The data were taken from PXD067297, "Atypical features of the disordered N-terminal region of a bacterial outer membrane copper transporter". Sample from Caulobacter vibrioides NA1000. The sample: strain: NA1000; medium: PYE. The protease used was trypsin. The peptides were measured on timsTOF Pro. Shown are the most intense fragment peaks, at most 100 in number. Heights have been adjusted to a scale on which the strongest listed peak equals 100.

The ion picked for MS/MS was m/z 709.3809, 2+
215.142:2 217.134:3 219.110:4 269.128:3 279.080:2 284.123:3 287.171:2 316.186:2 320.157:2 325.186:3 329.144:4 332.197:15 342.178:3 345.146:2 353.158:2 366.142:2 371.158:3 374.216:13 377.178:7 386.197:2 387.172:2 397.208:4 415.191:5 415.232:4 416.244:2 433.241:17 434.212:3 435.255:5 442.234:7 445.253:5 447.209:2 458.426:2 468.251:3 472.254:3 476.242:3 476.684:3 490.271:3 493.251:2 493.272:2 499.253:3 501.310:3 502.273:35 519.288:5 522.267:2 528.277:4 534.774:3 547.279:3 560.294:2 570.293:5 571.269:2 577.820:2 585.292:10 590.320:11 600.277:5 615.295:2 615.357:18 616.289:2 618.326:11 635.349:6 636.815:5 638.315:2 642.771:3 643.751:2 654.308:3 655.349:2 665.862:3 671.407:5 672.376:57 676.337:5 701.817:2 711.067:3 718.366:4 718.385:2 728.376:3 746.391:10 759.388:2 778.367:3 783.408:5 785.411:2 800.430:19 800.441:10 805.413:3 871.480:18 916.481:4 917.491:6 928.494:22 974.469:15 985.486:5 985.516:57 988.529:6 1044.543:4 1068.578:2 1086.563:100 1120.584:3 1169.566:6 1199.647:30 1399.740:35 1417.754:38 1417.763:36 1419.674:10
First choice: AFITGGAQGLGAAAGR
P(correct): 0.99
Modified residues: none | Chemical formula: C61H100N20O19 | Theoretical neutral mass: 1416.7474 Da | Mass error: -0.1 ppm | Intensity explained: 59% | Backbone bonds with an ion: 11 of 15 | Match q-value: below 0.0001 | Organism: Caulobacter vibrioides | Order taken from the database: A1-F2, A13-R16
Fragment ions: 219.110 (b2); 332.197 (b3); 374.216 (y4); 415.232 (b4-H2O); 433.241 (b4); 445.253 (y5); 472.254 (b5-H2O); 490.271 (b5); 493.272 (y12++); 502.273 (y6); 519.288 (a6); 534.774 (y13-H2O++); 547.279 (b6); 615.357 (y7); 618.326 (b7); 655.349 (y8-NH3); 672.376 (y8); 718.385 (a8); 728.376 (b8-H2O); 746.391 (b8); 783.408 (y9-NH3); 800.441 (y9); 871.480 (y10); 916.481 (b10); 928.494 (y11); 985.516 (y12); 1044.543 (b12); 1086.563 (y13); 1199.647 (y14); 1417.754 (precursor)